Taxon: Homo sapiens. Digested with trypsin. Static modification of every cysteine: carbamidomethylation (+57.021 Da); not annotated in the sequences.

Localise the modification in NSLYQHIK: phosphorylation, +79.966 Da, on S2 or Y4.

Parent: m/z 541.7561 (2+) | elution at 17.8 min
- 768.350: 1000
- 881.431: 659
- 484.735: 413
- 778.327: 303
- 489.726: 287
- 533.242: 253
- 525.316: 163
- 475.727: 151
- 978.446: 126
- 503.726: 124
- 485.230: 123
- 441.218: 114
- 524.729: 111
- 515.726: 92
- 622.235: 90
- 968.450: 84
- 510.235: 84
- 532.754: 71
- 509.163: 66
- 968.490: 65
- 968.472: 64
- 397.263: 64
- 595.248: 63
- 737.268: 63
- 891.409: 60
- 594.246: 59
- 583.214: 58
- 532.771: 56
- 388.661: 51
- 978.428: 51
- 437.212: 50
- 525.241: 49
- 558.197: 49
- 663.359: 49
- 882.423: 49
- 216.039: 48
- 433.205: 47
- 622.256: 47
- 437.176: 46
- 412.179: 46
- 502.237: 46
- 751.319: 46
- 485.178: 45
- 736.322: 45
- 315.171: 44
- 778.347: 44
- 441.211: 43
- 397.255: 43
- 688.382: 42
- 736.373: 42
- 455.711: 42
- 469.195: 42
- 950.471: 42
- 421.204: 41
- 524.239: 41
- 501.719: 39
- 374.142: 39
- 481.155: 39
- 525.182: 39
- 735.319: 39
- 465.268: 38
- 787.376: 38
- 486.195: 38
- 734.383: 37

A fit to y6^2 at 441.218, y5 at 768.350 and y6 at 881.431 is obtained with Y4 and not with S2. Y4 carries the modification: NSLY(+79.97)QHIK.

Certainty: 0.99
Fragment ions: {"315.171": "b3", "397.255": "y3", "441.218": "y6^2", "475.727": "y7-18^2", "484.735": "y7^2", "485.178": "int(LY(+79.97)Q)", "525.316": "y4", "532.754": "precursor-18^2", "533.242": "precursor-17^2", "558.197": "b4", "751.319": "y5-17", "768.350": "y5", "881.431": "y6", "968.450": "y7"}